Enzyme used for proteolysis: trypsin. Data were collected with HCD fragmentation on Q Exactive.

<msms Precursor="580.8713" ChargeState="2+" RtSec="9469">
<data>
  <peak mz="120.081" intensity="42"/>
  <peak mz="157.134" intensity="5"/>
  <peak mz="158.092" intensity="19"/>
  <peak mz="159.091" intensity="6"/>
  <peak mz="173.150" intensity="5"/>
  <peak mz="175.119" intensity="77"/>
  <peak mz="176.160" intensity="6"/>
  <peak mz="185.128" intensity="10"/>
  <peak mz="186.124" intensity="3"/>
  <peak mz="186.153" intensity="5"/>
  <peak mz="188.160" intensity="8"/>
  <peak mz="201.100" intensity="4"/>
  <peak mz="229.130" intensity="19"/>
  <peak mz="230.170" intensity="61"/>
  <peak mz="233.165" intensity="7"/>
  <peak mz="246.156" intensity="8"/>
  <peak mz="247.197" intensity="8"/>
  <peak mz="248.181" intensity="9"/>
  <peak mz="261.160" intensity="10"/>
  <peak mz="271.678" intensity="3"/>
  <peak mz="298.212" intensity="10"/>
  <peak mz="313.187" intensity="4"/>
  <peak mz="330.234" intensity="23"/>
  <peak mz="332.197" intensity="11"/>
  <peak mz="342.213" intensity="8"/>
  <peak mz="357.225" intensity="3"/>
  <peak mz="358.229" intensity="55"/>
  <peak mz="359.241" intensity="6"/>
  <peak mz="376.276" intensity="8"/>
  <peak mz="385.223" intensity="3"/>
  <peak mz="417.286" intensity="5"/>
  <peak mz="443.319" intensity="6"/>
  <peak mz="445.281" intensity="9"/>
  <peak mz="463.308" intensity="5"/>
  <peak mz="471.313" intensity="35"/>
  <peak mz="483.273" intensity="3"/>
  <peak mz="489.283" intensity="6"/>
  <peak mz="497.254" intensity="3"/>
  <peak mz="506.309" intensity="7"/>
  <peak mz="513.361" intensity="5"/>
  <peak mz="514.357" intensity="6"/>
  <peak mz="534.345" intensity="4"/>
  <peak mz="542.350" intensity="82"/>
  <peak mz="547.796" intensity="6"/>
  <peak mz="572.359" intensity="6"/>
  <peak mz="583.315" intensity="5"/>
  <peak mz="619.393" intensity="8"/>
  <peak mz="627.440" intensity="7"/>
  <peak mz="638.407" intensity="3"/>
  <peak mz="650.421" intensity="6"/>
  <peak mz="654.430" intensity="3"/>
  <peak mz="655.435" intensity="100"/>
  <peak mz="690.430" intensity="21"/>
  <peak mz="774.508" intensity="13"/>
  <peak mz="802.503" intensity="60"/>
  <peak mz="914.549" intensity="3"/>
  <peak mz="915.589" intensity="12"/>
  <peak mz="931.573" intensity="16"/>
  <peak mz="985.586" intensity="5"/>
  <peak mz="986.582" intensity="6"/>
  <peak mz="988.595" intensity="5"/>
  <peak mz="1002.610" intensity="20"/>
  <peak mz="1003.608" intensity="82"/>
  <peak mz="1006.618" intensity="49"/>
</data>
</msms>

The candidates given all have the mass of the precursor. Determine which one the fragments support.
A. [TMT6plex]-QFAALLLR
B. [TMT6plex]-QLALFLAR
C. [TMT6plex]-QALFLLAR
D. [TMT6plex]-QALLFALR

B fits best. How many b and y ions match? 2 for A, 12 for B, 8 for C and 8 for D.

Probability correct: 99%
Fragment ions: 120.081 is F immonium, 157.134 is int LA-CO, 158.092 is y1-NH3, 175.119 is y1, 185.128 is int LA, 229.130 is y2-NH3, 230.170 is whole tag, 233.165 is int LF-CO, 246.156 is y2, 261.160 is int LF, 298.212 is int LAL, 330.234 is a1, 332.197 is int ALF, 342.213 is y3-NH3, 358.229 is b1, 359.241 is y3, 443.319 is a2, 445.281 is int LALF, 471.313 is b2, 489.283 is y4-NH3, 506.309 is y4, 514.357 is a3, 542.350 is b3, 572.359 is prec-NH3^2, 619.393 is y5, 627.440 is a4, 638.407 is b4-NH3, 655.435 is b4, 690.430 is y6, 774.508 is a5, 802.503 is b5, 915.589 is b6